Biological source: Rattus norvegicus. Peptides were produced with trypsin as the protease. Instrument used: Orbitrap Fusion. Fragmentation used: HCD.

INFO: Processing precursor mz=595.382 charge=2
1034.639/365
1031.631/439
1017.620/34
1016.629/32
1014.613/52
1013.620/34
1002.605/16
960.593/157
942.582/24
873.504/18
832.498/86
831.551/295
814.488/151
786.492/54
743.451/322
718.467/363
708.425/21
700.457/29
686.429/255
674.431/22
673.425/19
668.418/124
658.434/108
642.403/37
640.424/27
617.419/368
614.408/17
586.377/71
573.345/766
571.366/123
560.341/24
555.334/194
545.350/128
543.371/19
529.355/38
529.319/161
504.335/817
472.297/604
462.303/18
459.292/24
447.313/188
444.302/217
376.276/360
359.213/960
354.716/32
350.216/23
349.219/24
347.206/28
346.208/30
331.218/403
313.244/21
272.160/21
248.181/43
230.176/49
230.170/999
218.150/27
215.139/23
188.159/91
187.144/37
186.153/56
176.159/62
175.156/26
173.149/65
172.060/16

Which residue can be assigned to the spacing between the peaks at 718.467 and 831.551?
The gap comes to 113.084. The residue that fits is leucine or isoleucine (L/I), residue mass 113.084.

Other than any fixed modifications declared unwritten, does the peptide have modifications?
Yes, list a TMT 6/10/11-plex tag on the N-terminus and a TMT 6/10/11-plex tag on K7.

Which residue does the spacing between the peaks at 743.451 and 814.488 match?
The two peaks differ by 71.037; this matches alanine (A), residue mass 71.037.

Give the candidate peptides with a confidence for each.
1. (+229.16)-ELTIGAK(+229.16) [99%]

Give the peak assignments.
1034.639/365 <unassigned>
1031.631/439 <unassigned>
1017.620/34 <unassigned>
1016.629/32 <unassigned>
1014.613/52 <unassigned>
1013.620/34 <unassigned>
1002.605/16 <unassigned>
960.593/157 <unassigned>
942.582/24 <unassigned>
873.504/18 <unassigned>
832.498/86 <unassigned>
831.551/295 <y6+>
814.488/151 <b6+>
786.492/54 <a6+>
743.451/322 <b5+>
718.467/363 <y5+>
708.425/21 <unassigned>
700.457/29 <y5-H2O+>
686.429/255 <b4+>
674.431/22 <unassigned>
673.425/19 <unassigned>
668.418/124 <b4-H2O+>
658.434/108 <a4+>
642.403/37 <unassigned>
640.424/27 <unassigned>
617.419/368 <y4+>
614.408/17 <unassigned>
586.377/71 <precursor-H2O++>
573.345/766 <b3+>
571.366/123 <unassigned>
560.341/24 <unassigned>
555.334/194 <b3-H2O+>
545.350/128 <a3+>
543.371/19 <unassigned>
529.355/38 <unassigned>
529.319/161 <unassigned>
504.335/817 <y3+>
472.297/604 <b2+>
462.303/18 <unassigned>
459.292/24 <unassigned>
447.313/188 <y2+>
444.302/217 <a2+>
376.276/360 <y1+>
359.213/960 <b1+>
354.716/32 <unassigned>
350.216/23 <unassigned>
349.219/24 <unassigned>
347.206/28 <unassigned>
346.208/30 <unassigned>
331.218/403 <a1+>
313.244/21 <unassigned>
272.160/21 <internal TIG>
248.181/43 <unassigned>
230.176/49 <unassigned>
230.170/999 <cleaved tag>
218.150/27 <unassigned>
215.139/23 <internal LT>
188.159/91 <unassigned>
187.144/37 <internal LT-CO>
186.153/56 <unassigned>
176.159/62 <unassigned>
175.156/26 <unassigned>
173.149/65 <unassigned>
172.060/16 <unassigned>